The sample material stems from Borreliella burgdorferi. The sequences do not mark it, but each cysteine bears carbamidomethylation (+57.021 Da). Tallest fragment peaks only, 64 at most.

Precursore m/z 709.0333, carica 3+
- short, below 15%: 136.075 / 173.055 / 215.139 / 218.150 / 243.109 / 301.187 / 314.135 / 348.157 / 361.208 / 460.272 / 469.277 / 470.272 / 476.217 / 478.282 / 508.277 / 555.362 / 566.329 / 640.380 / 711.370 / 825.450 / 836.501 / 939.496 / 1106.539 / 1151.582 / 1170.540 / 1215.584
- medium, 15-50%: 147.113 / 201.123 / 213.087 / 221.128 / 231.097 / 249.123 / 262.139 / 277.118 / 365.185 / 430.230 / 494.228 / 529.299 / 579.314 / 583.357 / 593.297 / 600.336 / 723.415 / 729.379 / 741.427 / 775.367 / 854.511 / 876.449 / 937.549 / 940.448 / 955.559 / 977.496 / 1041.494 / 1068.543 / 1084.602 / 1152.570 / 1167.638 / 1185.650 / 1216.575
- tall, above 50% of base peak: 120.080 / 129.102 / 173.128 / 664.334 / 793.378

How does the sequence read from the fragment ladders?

With m/z 709.0333 and charge 3+, the precursor has a neutral mass of 2124.078 Da.

Beginning at water plus a proton (19.018), read the y ions from the C-terminus:
y1 147.113: +128.095 = K
y2 218.150: +71.037 = A
y3 365.185: +147.035 = M(+15.99)
y4 494.228: +129.043 = E
y5 593.297: +99.069 = V
y6 664.334: +71.037 = A
y7 793.378: +129.044 = E
y8 940.448: +147.070 = F
y9 1041.494: +101.046 = T
y10 1170.540: +129.046 = E
From the last y ion to the whole peptide (MH+): 954.55 = an unread stretch

The b series is read from the N-terminus and starts from a proton (1.007):
b 470.272: +469.265 = an unread stretch
b 583.357: +113.085 = L/I
b 640.380: +57.023 = G
b 741.427: +101.047 = T
b 854.511: +113.084 = L/I
b 955.559: +101.048 = T
b 1084.602: +129.043 = E
b 1185.650: +101.048 = T

Putting the steps together: {469.265}LGTLTETFEAVEM(+15.99)AK. This is not a full sequence. Read L as L or I.

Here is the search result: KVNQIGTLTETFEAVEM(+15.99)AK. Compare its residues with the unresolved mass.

KVNQ accounts for the 469.265 gap (calc. 469.265).
Calculated mass 2124.077 Da; observed 2124.078 Da.

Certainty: 0.99
Identified fragments: y1 147.113; y2 218.150; y3 365.185; y4 494.228; y5 593.297; y6 664.334; y7 793.378; y8 940.448; y9 1041.494; y10 1170.540; b4 470.272; b5 583.357; b6 640.380; b7 741.427; b8 854.511; b9 955.559; b9^2 478.282; b10 1084.602; b11 1185.650; y1-H2O 129.102; y2-NH3 201.123; y3-CH4SO 301.187; y3-NH3 348.157; y4-CH4SO 430.230; y4-H2O 476.217; y5-CH4SO 529.299; y6-CH4SO 600.336; y7-CH4SO 729.379; y7-H2O 775.367; y8-CH4SO 876.449; y9-CH4SO 977.496; y10-CH4SO 1106.539; b5-NH3 566.329; b7-H2O 723.415; b8-H2O 836.501; b9-H2O 937.549; b9-H2O^2 469.277; b11-H2O 1167.638; a5 555.362; TE-H2O internal 213.087; TL internal 215.139; TF-CO internal 221.128; TE internal 231.097; NQ internal 243.109; TF internal 249.123; FE internal 277.118; imm F 120.080